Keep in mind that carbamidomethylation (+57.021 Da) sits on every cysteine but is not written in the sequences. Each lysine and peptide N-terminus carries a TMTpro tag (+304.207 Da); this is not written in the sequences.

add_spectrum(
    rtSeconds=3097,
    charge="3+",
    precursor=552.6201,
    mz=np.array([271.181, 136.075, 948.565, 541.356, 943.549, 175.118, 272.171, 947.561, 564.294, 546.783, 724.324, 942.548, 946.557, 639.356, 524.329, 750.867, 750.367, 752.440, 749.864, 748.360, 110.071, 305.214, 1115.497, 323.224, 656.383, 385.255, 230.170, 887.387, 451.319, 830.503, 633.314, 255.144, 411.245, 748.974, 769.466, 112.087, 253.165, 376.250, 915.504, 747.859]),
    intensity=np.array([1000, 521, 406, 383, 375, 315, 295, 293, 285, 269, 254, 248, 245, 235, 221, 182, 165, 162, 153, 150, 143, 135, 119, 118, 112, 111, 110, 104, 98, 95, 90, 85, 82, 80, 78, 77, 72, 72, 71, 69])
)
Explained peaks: 112.087 immonium R-NH3; 136.075 immonium Y; 175.118 y1; 255.144 y2-NH3; 271.181 y4++; 272.171 y2; 305.214 whole tag; 411.245 y3-NH3; 524.329 y4-NH3; 541.356 y4; 546.783 y8++; 564.294 b3; 639.356 y5-NH3; 656.383 y5; 724.324 b4; 752.440 y6-NH3; 769.466 y6; 887.387 b5; 915.504 y7-NH3; 1115.497 b7
Ranking: {"SGN(deam)CYLDIRPR": 0.98}
PTMs: deamidation on N3; Molecular formula: C64[13C]7H115N19[15N]2O22S; Monoisotopic mass: 1654.8422 Da; Share of listed intensity explained: 59%; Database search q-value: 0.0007; Species: Homo sapiens; Order taken from the database: S1-N3, I8-R9

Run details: The sample material stems from Homo sapiens. The proteins were cleaved with trypsin. MS/MS on Orbitrap Exploris 480, fragmentation by HCD.